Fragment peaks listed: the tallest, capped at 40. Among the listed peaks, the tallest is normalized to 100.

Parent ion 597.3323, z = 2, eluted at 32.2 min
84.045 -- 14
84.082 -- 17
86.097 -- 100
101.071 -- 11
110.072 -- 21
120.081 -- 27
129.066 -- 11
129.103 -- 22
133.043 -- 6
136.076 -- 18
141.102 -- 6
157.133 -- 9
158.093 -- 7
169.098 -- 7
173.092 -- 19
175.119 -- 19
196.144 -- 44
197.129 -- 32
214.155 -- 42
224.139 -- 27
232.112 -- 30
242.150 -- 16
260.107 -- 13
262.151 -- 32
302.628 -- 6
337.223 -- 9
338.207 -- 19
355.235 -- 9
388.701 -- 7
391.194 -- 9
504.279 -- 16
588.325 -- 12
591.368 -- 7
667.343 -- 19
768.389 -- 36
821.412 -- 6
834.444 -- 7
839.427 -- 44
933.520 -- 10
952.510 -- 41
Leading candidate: QLLATYLESR - almost certain, 99%
Modifications: none
Calculated monoisotopic mass: 1192.6452 Da
Mass error: +4.1 ppm
Backbone bonds with an ion: 8 of 9
Taxon: Echinococcus multilocularis
Precursor neutral mass: 1192.650 Da
Residues whose order the peaks leave open: Q1-L2
Identified fragments: 175.119: y_1 | 262.151: y_2 | 391.194: y_3 | 504.279: y_4 | 667.343: y_5 | 768.389: y_6 | 839.427: y_7 | 952.510: y_8 | 242.150: b_2 | 355.235: b_3 | 158.093: y_1-NH3 | 821.412: y_7-H2O | 224.139: b_2-H2O | 337.223: b_3-H2O | 338.207: b_3-NH3 | 101.071: a_1 | 214.155: a_2 | 588.325: prec-H2O++ | 173.092: internal AT | 84.045: E-H2O immonium | 86.097: L/I immonium | 136.076: Y immonium

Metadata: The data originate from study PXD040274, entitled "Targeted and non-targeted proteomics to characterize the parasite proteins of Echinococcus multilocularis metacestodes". The sample was sourced from Echinococcus multilocularis. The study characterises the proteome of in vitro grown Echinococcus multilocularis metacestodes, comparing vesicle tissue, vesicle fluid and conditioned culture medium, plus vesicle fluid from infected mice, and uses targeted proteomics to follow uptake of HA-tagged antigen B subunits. Conditions of this sample: material: metacestode vesicle tissue; method: nanoLC C18, Q Exactive, data-dependent label-free. Enzyme: trypsin. The method of fragmentation was HCD.